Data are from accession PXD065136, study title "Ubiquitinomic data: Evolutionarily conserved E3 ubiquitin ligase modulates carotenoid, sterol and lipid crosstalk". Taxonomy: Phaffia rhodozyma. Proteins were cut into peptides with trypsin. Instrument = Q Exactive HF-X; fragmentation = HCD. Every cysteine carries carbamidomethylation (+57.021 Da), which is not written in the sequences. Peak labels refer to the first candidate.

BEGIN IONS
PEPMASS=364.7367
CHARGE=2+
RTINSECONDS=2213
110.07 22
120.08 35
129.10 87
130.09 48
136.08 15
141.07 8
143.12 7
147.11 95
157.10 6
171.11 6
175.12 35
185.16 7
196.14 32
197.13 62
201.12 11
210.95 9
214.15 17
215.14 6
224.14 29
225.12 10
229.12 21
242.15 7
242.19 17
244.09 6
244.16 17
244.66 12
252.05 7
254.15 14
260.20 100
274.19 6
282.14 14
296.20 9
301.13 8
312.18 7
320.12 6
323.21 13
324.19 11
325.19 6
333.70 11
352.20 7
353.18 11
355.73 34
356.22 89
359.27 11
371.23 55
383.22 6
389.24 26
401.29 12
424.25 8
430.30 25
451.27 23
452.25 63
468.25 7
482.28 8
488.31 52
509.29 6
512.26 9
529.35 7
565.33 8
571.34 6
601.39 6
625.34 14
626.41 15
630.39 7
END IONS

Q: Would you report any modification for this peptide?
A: The answer is no.

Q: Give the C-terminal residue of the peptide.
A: Lysine [K].

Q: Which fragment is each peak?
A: 147.11 y1 +K, 260.20 y2 +L, 359.27 y3 +V, 430.30 y4 +A, 129.10 y1-H2O, 130.09 y1-NH3, 242.19 y2-H2O, 282.14 b3-NH3, 352.20 b4-H2O, 353.18 b4-NH3, 451.27 b5-H2O, 452.25 b5-NH3, 565.33 b6-NH3, 355.73 prec-H2O²⁺, 356.22 prec-NH3²⁺, 242.15 internal GIA

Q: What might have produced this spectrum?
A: QGIAVLK (95%)

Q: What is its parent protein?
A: CCT-theta (A0A0F7SXH2), residues 307 to 313.

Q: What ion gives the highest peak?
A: That's y2 at m/z 260.20, in other words the last 2 residues (LK), charge 1+.

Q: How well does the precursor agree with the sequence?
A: Calculation gives m/z 364.7369, hence an error of -0.5 ppm.